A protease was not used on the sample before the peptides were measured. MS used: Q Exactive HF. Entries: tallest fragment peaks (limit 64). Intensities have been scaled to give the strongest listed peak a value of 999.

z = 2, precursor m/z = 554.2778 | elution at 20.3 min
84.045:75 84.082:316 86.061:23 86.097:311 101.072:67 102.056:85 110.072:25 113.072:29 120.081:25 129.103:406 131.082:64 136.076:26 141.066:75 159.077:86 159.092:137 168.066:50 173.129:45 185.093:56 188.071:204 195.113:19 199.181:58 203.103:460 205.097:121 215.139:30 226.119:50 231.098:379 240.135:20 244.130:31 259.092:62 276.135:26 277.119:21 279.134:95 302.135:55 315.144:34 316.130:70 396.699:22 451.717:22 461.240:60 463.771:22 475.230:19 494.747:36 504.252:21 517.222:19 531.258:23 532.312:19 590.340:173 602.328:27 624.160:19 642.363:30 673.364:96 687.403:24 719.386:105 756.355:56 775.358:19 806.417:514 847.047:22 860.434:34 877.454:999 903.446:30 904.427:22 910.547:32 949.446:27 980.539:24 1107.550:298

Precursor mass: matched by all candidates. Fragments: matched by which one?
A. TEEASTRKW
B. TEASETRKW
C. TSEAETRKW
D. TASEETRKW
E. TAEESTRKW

Candidate B: TEASETRKW. Looking at matched b and y ions, we get 6 for A, 9 for B, 5 for C, 5 for D and 6 for E.

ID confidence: 99%
Peak assignments:
877.454 y7
806.417 y6
203.103 a2
231.098 b2
84.082 imm K-NH3
1107.550 p
590.340 y4
159.092 imm W
205.097 y1
719.386 y5
159.077 int AS
102.056 imm E
84.045 imm E-H2O
141.066 int AS-H2O
131.082 int AS-CO
302.135 b3
494.747 y8-H2O²⁺
860.434 y7-NH3
903.446 b8
775.358 b7